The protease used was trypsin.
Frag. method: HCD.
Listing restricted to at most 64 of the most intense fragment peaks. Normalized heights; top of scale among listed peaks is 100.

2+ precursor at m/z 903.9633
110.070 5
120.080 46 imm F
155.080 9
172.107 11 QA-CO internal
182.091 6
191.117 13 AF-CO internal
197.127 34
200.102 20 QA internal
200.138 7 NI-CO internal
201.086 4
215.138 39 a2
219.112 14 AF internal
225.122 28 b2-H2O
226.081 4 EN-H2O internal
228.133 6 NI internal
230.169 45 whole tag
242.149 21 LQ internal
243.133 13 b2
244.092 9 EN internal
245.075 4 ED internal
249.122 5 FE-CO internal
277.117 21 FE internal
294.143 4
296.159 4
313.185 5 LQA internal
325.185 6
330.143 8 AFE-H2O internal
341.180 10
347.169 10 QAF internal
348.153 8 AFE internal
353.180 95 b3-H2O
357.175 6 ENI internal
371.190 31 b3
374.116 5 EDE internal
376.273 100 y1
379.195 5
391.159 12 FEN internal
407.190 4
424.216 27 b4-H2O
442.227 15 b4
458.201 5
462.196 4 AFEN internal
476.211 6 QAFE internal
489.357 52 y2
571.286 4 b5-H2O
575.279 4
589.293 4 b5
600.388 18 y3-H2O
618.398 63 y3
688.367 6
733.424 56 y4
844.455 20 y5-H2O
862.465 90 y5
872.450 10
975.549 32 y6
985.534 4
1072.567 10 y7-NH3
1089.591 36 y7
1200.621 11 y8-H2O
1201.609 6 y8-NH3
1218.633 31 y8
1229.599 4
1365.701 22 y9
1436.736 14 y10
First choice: ELQAFENIEDEIK[+229.1629]
Confidence: 99%
Formula: C77[13C]4H128N17[15N]O28
Precursor mass error: -7.2 ppm
Backbone bonds with an ion: 11 of 12
Order taken from the database: E1-L2